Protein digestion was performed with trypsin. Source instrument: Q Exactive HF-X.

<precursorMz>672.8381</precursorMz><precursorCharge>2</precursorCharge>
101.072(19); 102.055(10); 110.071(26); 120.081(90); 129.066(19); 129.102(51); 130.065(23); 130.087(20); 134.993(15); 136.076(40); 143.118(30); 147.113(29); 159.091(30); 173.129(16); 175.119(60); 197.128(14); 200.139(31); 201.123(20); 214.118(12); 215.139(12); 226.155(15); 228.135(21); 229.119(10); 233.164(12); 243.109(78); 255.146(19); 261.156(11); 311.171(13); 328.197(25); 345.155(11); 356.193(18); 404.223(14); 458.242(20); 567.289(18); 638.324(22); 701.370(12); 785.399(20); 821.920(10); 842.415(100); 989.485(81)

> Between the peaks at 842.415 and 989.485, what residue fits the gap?
Between the peaks lies a gap of 147.070, matching phenylalanine (F), for which the residue mass is 147.068.

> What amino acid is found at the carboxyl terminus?
Arginine, R.

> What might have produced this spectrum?
- GANLFGFAYGTAR (confidence 0.99)

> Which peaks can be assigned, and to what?
y8 (842.415), Imm-F (120.081), y9 (989.485), b3 (243.109), y1 (175.119), Imm-Y (136.076), int. NL-CO (200.139), a4 (328.197), y6 (638.324), int. NL (228.135), y7 (785.399), a2 (101.072), b2 (129.066), b4 (356.193), y5 (567.289), y4 (404.223)

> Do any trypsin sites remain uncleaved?
None.

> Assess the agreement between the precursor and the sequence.
m/z (calc) = 672.8384; error = -0.4 ppm.